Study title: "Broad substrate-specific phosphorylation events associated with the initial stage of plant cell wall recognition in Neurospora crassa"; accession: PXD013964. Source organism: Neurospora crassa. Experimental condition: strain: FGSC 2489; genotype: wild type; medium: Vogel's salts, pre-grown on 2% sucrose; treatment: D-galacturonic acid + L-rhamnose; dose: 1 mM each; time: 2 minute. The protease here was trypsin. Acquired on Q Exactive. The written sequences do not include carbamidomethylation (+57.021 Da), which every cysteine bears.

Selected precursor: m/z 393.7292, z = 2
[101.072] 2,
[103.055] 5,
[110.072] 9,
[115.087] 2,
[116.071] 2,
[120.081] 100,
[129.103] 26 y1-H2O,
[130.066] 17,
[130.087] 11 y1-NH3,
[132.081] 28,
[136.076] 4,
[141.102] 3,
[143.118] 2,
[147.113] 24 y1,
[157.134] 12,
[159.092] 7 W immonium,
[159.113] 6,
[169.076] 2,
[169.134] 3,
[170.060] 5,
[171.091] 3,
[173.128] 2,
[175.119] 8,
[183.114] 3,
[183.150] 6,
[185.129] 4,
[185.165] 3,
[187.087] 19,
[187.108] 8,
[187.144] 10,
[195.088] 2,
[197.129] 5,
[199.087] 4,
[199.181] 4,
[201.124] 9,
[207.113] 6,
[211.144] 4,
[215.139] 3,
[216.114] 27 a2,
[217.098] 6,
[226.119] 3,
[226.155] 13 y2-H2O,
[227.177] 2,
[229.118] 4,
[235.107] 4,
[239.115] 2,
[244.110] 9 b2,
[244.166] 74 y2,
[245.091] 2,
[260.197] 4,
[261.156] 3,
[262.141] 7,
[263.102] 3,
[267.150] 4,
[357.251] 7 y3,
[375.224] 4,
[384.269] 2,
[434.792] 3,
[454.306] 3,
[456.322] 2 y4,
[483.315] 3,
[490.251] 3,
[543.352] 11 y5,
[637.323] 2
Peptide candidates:
- GWSVLPK [99%]
Molecular formula: C38H59N9O9; Theoretical neutral mass: 785.4436 Da; Bonds covered: 5 of 6; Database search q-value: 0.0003; Protein match: Aldose reductase (gcy-3, Q7RY53); Measured neutral mass: 785.444 Da; Order not fixed by the main ion series: G1-W2